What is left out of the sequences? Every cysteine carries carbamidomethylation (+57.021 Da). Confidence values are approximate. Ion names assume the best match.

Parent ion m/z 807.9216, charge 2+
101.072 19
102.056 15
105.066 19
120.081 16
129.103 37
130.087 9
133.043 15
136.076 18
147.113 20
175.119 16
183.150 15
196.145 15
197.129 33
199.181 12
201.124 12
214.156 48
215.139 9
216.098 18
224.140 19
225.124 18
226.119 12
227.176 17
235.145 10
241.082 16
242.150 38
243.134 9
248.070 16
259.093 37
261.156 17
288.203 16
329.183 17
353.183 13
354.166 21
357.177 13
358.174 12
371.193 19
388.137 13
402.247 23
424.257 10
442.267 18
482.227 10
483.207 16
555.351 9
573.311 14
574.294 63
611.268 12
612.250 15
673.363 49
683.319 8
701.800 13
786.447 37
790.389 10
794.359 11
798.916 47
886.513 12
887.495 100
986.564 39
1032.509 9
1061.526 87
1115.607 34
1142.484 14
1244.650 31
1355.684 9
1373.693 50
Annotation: 175.12 is y1, 288.20 is y2, 402.25 is y3, 574.29 is y5, 673.36 is y6, 786.45 is y7, 887.50 is y8, 986.56 is y9, 1115.61 is y10, 1244.65 is y11, 1373.69 is y12, 242.15 is b2, 371.19 is b3, 1355.68 is y12-H2O, 224.14 is b2-H2O, 225.12 is b2-NH3, 353.18 is b3-H2O, 354.17 is b3-NH3, 482.23 is b4-H2O, 483.21 is b4-NH3, 611.27 is b5-H2O, 612.25 is b5-NH3, 101.07 is a1, 214.16 is a2, 798.92 is parent-H2O++, 197.13 is internal TL-H2O, 201.12 is internal VT, 215.14 is internal TL, 241.08 is internal EE-H2O, 243.13 is internal LE, 259.09 is internal EE, 388.14 is internal EEE, 102.06 is Imm-E
Ranking:
1. QLEEEVTLVGN[+0.9840]NLR | fairly confident, 95%
Calculated mass: 1613.8261 Da; Share of listed intensity explained: 63%; Backbone bonds with an ion: 11 of 13; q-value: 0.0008; Source protein: Tropomyosin-like (LOC116303629, A0A6P8IPS3); Protein positions: 150-163; Neutral mass: 1613.829 Da; Residues the ladder does not order: Q1-L2, G10-N11

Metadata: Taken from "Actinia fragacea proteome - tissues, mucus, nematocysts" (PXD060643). The sample material stems from Actinia fragacea. Sample conditions: extract: SDT buffer protein extract, trypsin digest. Proteolysis: trypsin. MS2 spectra: HCD, acquired on Q Exactive HF.